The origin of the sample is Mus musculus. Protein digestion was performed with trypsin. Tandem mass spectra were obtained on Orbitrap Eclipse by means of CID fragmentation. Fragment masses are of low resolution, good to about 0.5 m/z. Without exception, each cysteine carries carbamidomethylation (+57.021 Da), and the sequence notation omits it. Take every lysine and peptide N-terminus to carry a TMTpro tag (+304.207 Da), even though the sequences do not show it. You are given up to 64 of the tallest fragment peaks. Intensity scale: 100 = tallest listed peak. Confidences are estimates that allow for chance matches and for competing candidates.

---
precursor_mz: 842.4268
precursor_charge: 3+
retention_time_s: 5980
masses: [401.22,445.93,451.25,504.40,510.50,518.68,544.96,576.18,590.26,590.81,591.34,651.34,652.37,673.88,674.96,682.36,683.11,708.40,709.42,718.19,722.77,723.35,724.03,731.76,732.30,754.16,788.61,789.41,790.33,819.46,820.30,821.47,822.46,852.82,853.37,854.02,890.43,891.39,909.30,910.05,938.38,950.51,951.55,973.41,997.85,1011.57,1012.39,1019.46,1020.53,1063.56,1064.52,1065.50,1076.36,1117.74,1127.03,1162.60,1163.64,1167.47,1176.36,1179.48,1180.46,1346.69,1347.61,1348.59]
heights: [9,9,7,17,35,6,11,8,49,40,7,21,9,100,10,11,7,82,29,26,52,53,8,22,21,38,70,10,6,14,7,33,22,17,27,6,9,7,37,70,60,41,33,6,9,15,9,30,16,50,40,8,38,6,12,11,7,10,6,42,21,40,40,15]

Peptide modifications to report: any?
No modification to report.

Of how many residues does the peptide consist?
Length: 19 residues.

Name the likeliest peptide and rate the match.
1) HEFTAECPSVLELGFETVR - 0.99

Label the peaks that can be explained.
y5 at 651.34 | y6 +G at 708.40 | y7 +L at 821.47 | y8 +E at 950.51 | y9 +L at 1063.56 | y10 +V at 1162.60 | y12 +PS at 1346.69 | y12++ at 673.88 | y13++ +C at 754.16 | b4 at 819.46 | b5 +A at 890.43 | b5++ at 445.93 | b6 +E at 1019.46 | b6++ at 510.50 | b7 +C at 1179.48 | b7++ at 590.26 | b9++ +PS at 682.36 | b10++ +V at 731.76 | b11++ +L at 788.61 | b12++ +E at 853.37 | b13++ +L at 909.30 | b14++ +G at 938.38 | b15++ +F at 1011.57 | b16++ +E at 1076.36 | b17++ +T at 1127.03 | b18++ +V at 1176.36 | b10-H2O++ at 722.77 | b17-H2O++ at 1117.74 | y5 13C at 652.37 | y6 13C at 709.42 | b4 13C at 820.30 | y7 13C at 822.46 | b6 13C at 1020.53 | y9 13C at 1064.52 | y10 13C at 1163.64 | b7 13C at 1180.46 | y12 13C at 1347.61

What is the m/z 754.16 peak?
Identity of m/z 754.16: y13++ - the last 13 residues (CPSVLELGFETVR), charge 2+.

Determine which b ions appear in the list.
b4, b5, b6, b7, b9, b10, b11, b12, b13, b14, b15, b16, b17 and b18.

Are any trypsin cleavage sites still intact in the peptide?
Zero missed sites.